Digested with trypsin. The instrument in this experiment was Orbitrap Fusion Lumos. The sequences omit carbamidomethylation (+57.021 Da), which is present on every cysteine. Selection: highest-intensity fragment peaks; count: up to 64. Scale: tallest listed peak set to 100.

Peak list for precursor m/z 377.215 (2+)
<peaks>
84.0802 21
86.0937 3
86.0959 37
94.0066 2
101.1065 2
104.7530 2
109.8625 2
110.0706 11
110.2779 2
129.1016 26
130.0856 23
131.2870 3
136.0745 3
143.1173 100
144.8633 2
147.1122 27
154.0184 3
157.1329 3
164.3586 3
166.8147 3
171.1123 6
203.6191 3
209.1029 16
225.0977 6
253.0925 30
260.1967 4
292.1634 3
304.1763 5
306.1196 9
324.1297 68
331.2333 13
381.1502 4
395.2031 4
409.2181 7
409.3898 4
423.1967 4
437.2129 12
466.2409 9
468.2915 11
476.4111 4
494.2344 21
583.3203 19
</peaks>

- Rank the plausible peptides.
  * GIDHAIK 98%

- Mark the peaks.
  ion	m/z
imm. K-NH3	84.0802
imm. L/I	86.0959
imm. K	101.1065
imm. H	110.0706
y_1-H2O+	129.1016
y_1-NH3+	130.0856
a_2+	143.1173
y_1+	147.1122
b_2+	171.1123
HA internal	209.1029
DH-CO internal	225.0977
DH internal	253.0925
y_2+	260.1967
y_5++	292.1634
DHA internal	324.1297
y_3+	331.2333
a_4+	395.2031
b_4+	423.1967
IDHA internal	437.2129
a_5+	466.2409
y_4+	468.2915
b_5+	494.2344
y_5+	583.3203